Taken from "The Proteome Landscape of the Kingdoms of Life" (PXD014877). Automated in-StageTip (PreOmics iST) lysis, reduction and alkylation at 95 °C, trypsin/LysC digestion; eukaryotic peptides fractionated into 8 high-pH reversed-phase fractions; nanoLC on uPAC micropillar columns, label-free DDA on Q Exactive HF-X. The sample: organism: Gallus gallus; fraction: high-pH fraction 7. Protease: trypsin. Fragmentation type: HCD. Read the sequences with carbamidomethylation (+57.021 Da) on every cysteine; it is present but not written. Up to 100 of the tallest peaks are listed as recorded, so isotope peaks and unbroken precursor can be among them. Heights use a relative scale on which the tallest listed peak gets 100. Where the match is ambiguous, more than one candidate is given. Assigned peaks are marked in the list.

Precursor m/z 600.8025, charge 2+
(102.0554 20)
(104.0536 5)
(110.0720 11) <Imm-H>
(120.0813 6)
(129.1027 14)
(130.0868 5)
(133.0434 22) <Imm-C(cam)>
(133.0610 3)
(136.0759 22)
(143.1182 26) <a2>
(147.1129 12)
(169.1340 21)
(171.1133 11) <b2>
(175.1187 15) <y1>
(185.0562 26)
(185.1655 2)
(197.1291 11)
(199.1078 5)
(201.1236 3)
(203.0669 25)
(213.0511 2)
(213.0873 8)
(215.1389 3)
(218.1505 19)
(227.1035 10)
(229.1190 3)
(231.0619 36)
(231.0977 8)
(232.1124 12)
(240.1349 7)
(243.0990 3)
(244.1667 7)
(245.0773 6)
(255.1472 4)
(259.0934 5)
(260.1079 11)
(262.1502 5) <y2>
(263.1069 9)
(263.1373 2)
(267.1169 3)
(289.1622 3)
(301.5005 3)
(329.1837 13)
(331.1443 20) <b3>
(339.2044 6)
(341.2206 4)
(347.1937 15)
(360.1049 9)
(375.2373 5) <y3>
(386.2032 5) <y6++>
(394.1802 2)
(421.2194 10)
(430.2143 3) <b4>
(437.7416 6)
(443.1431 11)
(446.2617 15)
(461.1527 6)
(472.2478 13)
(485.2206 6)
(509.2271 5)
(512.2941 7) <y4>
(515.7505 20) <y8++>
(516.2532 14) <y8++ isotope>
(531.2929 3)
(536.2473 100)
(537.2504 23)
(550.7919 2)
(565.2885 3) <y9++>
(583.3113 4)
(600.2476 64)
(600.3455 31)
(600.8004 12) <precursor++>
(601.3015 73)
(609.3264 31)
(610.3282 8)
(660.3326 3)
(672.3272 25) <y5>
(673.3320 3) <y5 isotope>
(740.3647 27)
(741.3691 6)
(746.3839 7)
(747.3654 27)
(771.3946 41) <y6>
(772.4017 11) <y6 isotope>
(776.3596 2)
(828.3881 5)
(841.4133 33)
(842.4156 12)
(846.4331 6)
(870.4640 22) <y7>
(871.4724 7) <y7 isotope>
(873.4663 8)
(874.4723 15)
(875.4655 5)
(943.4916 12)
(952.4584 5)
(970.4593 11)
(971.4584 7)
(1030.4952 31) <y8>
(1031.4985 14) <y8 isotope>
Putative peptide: AVCVVCHLSR
Confidence: confident
Calculated monoisotopic mass: 1199.5903 Da; Explained intensity: 25%; Backbone bonds with an ion: 9 of 9; Source protein: Tripartite motif protein 7 (TRIM7.2, A5HUJ4); Position in protein: 144-153; Taxon: Gallus gallus; Measured neutral mass: 1199.590 Da; Stretches of unproven order: none
Probably mixed in: DDETMYVEAK, charge 2, m/z 600.76; its peaks: 147.11 y1, 218.15 y2, 231.06 b2, 347.19 y3, 360.10 b3, 446.26 y4, 461.15 b4, 609.33 y5, 740.36 y6, 841.41 y7, 970.46 y8